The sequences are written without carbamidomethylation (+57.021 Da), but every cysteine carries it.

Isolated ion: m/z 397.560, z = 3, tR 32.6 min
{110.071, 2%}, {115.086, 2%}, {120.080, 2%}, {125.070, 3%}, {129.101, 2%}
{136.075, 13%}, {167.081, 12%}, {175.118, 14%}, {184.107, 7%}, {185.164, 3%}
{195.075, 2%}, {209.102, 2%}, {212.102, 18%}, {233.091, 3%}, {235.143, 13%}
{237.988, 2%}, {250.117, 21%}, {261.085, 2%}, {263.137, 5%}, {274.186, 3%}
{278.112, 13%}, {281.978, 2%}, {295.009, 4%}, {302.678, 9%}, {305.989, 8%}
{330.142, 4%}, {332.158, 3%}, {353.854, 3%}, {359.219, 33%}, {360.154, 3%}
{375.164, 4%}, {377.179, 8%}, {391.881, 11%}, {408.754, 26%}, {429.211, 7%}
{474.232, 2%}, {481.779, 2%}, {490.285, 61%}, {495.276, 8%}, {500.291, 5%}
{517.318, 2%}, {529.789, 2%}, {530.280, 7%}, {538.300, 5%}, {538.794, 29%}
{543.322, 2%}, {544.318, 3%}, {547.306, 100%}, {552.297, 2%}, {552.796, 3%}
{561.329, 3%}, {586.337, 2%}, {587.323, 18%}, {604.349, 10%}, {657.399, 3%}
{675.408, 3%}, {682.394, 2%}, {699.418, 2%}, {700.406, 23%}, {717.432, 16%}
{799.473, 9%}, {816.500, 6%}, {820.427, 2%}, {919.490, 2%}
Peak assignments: 136.075 (Y immonium), 175.118 (y1+), 184.107 (a2+), 195.075 (b2-NH3+), 212.102 (b2+), 235.143 (internal YV-CO), 250.117 (internal NY-CO), 263.137 (internal YV), 274.186 (y2+), 278.112 (internal NY), 302.678 (y5++), 359.219 (y6++), 375.164 (b3+), 377.179 (internal NYV), 391.881 (precursor-NH3+++), 408.754 (y7++), 474.232 (b4+), 490.285 (y8++), 500.291 (y4-NH3+), 517.318 (y4+), 538.300 (y9-H2O++), 538.794 (y9-NH3++), 547.306 (y9++), 586.337 (y5-H2O+), 604.349 (y5+), 699.418 (y6-H2O+), 700.406 (y6-NH3+), 717.432 (y6+), 799.473 (y7-NH3+), 816.500 (y7+)
ID: PNYVLSSRVR [0.90]
Formula: C52H87N17O15
Bonds covered: 8 of 9

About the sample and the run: Sample organism: Homo sapiens. Fragmentation used: HCD.